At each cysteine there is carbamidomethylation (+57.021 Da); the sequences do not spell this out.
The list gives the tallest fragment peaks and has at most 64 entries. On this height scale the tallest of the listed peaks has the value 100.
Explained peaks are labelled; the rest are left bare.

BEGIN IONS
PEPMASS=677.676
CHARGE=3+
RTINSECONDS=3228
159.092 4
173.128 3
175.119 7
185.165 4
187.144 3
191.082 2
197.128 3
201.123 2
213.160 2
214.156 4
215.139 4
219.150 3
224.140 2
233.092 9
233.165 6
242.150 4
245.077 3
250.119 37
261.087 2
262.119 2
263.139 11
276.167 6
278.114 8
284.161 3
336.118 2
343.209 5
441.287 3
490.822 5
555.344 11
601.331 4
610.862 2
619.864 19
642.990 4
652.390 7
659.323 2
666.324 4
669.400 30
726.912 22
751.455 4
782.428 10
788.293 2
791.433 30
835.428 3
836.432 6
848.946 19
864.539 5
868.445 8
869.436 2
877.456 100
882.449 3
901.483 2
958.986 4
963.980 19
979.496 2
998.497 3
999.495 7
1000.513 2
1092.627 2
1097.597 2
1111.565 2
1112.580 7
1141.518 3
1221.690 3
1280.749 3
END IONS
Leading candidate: none found

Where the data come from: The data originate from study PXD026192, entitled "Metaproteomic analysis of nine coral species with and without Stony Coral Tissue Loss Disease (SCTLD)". Recorded for this sample: organism: Meandrina meandrites; material: coral nubbin (tissue with skeleton). Protease: trypsin. Tandem mass spectra were obtained on Orbitrap Fusion Lumos.